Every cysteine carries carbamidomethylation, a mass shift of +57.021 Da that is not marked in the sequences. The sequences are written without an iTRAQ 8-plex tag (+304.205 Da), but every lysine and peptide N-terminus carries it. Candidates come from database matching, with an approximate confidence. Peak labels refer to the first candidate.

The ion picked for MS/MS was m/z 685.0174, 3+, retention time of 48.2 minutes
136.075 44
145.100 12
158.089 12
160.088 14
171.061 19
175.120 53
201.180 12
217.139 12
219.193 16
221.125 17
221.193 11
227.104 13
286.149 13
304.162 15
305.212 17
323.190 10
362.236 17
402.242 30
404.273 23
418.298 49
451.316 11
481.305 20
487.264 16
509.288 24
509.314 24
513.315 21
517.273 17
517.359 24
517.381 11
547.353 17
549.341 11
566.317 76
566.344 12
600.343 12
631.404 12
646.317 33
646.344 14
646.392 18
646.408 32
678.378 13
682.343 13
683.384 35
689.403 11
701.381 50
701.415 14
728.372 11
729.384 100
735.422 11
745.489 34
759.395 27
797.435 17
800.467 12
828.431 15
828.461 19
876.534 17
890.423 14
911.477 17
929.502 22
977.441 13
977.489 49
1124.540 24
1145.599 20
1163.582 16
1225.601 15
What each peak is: y1 175.120, y3 402.242, y4 517.273, y5 646.317, y6 759.395, y7 890.423, y8 977.489, y9 1124.540, y10 1225.601, b1 362.236, b3 566.317, b4 729.384, b5 828.461, b6 929.502, b8 1163.582, y2-NH3 286.149, b6-H2O 911.477, b8-H2O 1145.599, a2 481.305, immonium Y 136.075, whole tag 305.212
Sequences that fit:
* GFGYVTFSMLEDVQR, 0.99
Formula: C86[13C]7H141N22[15N]O27S
Calculated mass: 2052.0293 Da
Share of listed intensity explained: 46%
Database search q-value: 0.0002
Species: Mus musculus
Observed mass: 2052.030 Da

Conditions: The sample derives from Mus musculus. Recorded for this sample: material: cultured fibroblast cells; time: 24 h treatment; medium: DMEM with 10% fetal bovine serum; mixed in run: normal NIH-3T3 and Ras-transformed NIH-3T3 cells treated with vehicle (DMSO), geldanamycin, PU-H71 or pochoxime A. Protease used: trypsin. Spectra from TripleTOF 5600.